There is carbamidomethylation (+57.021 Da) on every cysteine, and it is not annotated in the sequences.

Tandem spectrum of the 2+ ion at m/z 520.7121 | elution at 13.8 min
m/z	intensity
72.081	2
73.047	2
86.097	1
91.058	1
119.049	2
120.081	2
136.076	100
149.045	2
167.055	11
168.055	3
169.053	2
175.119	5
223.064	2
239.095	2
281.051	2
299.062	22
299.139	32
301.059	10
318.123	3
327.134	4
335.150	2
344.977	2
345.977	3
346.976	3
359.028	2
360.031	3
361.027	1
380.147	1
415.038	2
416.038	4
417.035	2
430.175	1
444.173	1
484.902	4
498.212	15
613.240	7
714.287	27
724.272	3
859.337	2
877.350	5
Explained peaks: 175.119 (y1 +R), 335.150 (y2 +C), 498.212 (y3 +Y), 613.240 (y4 +D), 714.287 (y5 +T), 877.350 (y6 +Y), 327.134 (b2 +YY), 318.123 (y2-NH3), 859.337 (y6-H2O), 430.175 (y6-H2O^2), 299.139 (a2), 380.147 (internal-YTD), 136.076 (Imm-Y)
Shortlist:
#1 YYTDYCR (almost certain)
Molecular formula: C46H61N11O15S
Bond coverage: 6 of 6

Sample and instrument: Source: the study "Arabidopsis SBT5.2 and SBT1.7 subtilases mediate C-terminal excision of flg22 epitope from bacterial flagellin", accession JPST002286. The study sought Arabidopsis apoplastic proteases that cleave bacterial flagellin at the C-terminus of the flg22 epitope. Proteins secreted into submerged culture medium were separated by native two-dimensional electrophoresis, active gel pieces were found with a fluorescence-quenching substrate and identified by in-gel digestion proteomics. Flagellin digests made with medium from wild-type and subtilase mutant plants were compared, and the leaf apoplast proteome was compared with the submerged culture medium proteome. The sample: organism: Arabidopsis thaliana; strain: Columbia; material: native 2D gel piece of submerged culture medium; genotype: wild type; medium: B5 liquid medium with 1% sucrose; extract: in-gel Lys-C/trypsin digest. Digest: trypsin. Fragment spectra were generated by HCD and measured on Q Exactive.